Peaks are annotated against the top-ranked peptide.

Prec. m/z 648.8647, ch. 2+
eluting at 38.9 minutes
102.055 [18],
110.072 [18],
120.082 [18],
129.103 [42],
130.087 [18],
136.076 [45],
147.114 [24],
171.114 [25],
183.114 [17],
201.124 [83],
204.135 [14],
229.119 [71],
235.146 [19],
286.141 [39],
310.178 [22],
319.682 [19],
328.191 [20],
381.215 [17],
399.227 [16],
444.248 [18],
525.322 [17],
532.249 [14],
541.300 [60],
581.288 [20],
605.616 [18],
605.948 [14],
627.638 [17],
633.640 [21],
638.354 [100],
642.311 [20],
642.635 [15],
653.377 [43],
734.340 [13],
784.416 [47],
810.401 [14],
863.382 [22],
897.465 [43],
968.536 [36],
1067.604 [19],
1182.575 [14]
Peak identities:
mz,ion
201.124,a2
229.119,b2
784.416,y8
653.377,y7
129.103,y1-H2O
968.536,y10
171.114,internal-VA
147.114,y1
310.178,b3-H2O
328.191,b3
1067.604,y11
102.055,a1
130.087,y1-NH3
110.072,imm H
381.215,b4-H2O
525.322,y5
399.227,b4
204.135,y2
Candidates, best first:
1. EVVALMGAHALGK as its M+1 isotope - fairly high
Formula: C57H98N16O16S
Bonds covered: 8 of 12
Measured neutral mass: 1295.715 Da (M+1 peak)

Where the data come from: Sample source (organism): Saccharomyces cerevisiae. The digestion used trypsin. Precursors were fragmented using HCD.